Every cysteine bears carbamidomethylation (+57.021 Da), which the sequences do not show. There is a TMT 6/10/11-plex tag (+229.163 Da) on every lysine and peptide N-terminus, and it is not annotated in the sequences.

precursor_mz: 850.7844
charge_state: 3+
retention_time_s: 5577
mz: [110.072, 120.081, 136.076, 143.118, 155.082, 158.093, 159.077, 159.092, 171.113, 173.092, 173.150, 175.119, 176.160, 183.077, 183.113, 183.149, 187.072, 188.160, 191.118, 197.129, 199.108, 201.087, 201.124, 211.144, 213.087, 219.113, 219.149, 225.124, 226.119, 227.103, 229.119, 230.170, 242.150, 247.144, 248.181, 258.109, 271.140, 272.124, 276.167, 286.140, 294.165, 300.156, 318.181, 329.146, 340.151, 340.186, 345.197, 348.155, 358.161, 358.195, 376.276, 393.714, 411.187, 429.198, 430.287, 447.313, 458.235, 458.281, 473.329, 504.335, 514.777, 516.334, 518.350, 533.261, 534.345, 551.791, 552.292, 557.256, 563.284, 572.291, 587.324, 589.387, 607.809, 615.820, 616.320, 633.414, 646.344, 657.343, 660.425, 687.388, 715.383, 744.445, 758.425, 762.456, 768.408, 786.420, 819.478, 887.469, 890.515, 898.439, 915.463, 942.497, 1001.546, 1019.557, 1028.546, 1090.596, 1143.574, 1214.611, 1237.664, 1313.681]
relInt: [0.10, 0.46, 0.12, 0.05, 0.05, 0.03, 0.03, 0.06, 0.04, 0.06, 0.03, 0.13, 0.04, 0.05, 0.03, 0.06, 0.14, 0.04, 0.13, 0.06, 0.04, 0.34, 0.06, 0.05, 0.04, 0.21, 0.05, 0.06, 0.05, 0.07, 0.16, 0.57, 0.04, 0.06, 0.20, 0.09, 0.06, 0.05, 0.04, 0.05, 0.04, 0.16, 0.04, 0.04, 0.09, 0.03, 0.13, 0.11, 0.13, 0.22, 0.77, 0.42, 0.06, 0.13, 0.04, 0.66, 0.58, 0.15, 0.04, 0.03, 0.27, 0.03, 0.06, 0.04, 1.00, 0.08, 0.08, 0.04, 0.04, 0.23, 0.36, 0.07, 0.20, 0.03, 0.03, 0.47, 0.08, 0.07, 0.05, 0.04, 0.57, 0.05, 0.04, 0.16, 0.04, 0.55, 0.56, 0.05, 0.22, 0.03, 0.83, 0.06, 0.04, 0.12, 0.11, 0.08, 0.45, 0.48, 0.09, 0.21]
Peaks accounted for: [(120.08, "Imm-F"), (143.12, "int. AV-CO"), (159.08, "int. SA"), (171.11, "int. AV"), (173.09, "int. AE-CO"), (183.08, "int. AE-H2O"), (187.07, "int. DA"), (191.12, "int. FA-CO"), (201.09, "int. AE"), (201.12, "int. LD-CO"), (219.11, "int. FA"), (219.15, "int. VF-CO"), (229.12, "int. LD"), (230.17, "tag ion"), (247.14, "int. VF"), (258.11, "int. EQ"), (272.12, "int. AEA"), (286.14, "int. DAV"), (300.16, "int. LDA"), (318.18, "int. AVF"), (329.15, "int. EQA"), (340.15, "int. ELD-H2O"), (345.20, "b1"), (348.16, "int. FAE"), (358.16, "int. ELD"), (376.28, "y1"), (429.20, "int. AELD"), (430.29, "a2"), (447.31, "y2"), (458.28, "b2"), (516.33, "y3-H2O"), (534.35, "y3"), (587.32, "b3"), (633.41, "y4"), (687.39, "a4"), (715.38, "b4"), (744.45, "y5-H2O"), (758.43, "a5"), (762.46, "y5"), (768.41, "b5-H2O"), (786.42, "b5"), (819.48, "y6"), (887.47, "a6"), (890.52, "y7"), (898.44, "b6-NH3"), (915.46, "b6"), (1001.55, "y8-H2O"), (1019.56, "y8"), (1028.55, "b7"), (1090.60, "y9"), (1143.57, "b8"), (1214.61, "b9"), (1237.66, "y10"), (1313.68, "b10")]
Putative peptide: DIEQAELDAVFAEAGEVSAK (very high)
Calculated monoisotopic mass: 2549.3267 Da | Mass error: +1.8 ppm | Intensity explained: 73% | Bond coverage: 19 of 19 | From protein: RNA-binding region RNP-1 (Synpcc7942_0790, Q31Q47) | Location: 13-32 | Species: Synechococcus elongatus | Residues the ladder does not order: none

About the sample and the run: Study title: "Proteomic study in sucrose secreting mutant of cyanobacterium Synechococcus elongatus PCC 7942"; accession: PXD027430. Organism: Synechococcus elongatus PCC 7942 = FACHB-805. The sample: strain: PCC 7942. Proteolysis was carried out with trypsin. Note that the instrument was Q Exactive HF.